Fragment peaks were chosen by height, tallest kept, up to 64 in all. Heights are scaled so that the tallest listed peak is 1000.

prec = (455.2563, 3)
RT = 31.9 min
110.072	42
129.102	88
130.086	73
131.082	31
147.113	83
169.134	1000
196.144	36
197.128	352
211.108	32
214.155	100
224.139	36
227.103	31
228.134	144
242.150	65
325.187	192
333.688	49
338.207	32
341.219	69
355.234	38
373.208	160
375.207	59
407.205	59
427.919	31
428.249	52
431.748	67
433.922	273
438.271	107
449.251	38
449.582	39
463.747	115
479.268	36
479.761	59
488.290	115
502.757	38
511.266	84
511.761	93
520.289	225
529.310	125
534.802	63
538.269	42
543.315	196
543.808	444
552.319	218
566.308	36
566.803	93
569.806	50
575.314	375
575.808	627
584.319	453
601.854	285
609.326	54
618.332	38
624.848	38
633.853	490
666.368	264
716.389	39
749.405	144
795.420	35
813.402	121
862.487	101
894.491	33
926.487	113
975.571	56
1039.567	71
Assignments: 147.113 y1 +K | 373.208 y3 +PE | 529.310 y4 +R | 666.368 y5 +H | 333.688 y5 2+ | 813.402 y6 +M[Oxidation] | 407.205 y6 2+ | 926.487 y7 +L | 463.747 y7 2+ | 1039.567 y8 +L | 520.289 y8 2+ | 584.319 y9 2+ +Q | 633.853 y10 2+ +V | 197.128 b2 +PV | 325.187 b3 +Q | 438.271 b4 +L | 609.326 b10 2+ | 129.102 y1-H2O | 130.086 y1-NH3 | 749.405 y6-CH4SO | 375.207 y6-CH4SO 2+ | 862.487 y7-CH4SO | 431.748 y7-CH4SO 2+ | 975.571 y8-CH4SO | 488.290 y8-CH4SO 2+ | 552.319 y9-CH4SO 2+ | 575.314 y9-H2O 2+ | 575.808 y9-NH3 2+ | 601.854 y10-CH4SO 2+ | 624.848 y10-H2O 2+ | 169.134 a2 | 433.922 precursor-CH4SO 3+ | 449.251 precursor-H2O 3+ | 449.582 precursor-NH3 3+ | 214.155 internal QL-CO | 227.103 internal PE | 228.134 internal VQ | 242.150 internal QL | 341.219 internal VQL | 355.234 internal QLL | 511.266 internal LLM[Oxidation]H | 110.072 imm. H
Best candidate: PVQLLM[Oxidation]HRPEK, probability 99%
PTMs: oxidation on M6 | Molecular formula: C60H102N18O16S | Calculated mass: 1362.7442 Da | Error: +2.1 ppm | Intensity explained: 82% | Species: Homo sapiens

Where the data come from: The biological source of the sample is Homo sapiens. Peptides were fragmented with HCD.